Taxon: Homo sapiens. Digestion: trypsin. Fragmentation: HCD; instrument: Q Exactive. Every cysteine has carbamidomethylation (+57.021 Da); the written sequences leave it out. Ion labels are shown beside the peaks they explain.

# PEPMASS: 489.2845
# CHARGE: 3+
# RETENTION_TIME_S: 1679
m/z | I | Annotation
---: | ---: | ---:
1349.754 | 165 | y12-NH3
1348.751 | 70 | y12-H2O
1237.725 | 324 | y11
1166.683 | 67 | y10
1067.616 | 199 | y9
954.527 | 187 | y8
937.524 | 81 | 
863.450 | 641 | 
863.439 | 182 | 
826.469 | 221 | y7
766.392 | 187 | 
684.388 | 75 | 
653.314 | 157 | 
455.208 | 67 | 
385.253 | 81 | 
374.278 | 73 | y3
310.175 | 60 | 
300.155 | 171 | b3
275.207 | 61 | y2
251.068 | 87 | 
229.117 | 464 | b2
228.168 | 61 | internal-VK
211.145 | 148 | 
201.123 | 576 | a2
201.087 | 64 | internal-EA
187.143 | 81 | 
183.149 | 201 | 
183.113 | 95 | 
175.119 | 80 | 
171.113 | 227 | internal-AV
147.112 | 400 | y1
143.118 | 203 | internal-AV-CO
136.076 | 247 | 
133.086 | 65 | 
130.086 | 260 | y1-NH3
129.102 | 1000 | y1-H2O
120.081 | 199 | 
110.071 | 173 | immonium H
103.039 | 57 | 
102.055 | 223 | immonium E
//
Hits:
* VEAVIQSHLDVKK: 99%
Mods: none
Molecular formula: C65H112N18O20
Error: +1.1 ppm
Matched intensity: 65%
Backbone bonds with an ion: 8 of 12
Species: Homo sapiens
Observed mass: 1464.832 Da
Specificity: one end was not made by the enzyme